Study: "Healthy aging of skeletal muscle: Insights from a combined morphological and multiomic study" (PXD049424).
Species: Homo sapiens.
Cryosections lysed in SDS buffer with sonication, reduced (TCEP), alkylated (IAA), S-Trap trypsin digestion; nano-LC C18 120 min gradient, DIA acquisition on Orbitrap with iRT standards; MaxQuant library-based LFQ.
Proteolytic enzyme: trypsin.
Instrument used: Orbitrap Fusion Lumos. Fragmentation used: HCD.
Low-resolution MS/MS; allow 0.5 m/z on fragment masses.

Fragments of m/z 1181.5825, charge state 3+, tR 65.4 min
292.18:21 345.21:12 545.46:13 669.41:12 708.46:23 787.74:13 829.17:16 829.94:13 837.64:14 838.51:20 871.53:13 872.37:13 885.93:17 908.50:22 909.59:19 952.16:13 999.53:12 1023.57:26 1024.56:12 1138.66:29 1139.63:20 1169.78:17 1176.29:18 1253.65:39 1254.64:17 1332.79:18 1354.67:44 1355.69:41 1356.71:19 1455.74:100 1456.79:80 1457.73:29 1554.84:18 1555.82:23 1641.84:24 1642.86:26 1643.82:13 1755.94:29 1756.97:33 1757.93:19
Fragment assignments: y3 (345.21), y5 (545.46), y6 (708.46), y7 (837.64), y8 (908.50), y9 (1023.57), y10 (1138.66), y11 (1253.65), y12 (1354.67), y13 (1455.74), y14 (1554.84), y15 (1641.84), y16 (1755.94), b2 (292.18), b5 (669.41), b7 (871.53), b8 (999.53), b10 (1169.78), b11 (1332.79), b13²⁺ (787.74), b13-H2O (1555.82), y9 13C (1024.56), y10 13C (1139.63), y11 13C (1254.64), y12 13C (1355.69), y13 13C (1456.79), y15 13C (1642.86), y16 13C (1756.97)
Candidate: KYTFESDKGLYQLTINSVTTDDDAEYTVVAR
Estimated confidence: confident, 99%
Next best: none
Modified residues: none
Chemical formula: C156H240N38O56
Monoisotopic mass: 3541.7100 Da
Error: +4.4 ppm
Protein's organism: Homo sapiens
Stretches of unproven order: K1-Y2, T3-E5, S6-D7, G9-L10, Q12-L13, T14-I15, T27-V28, V29-R31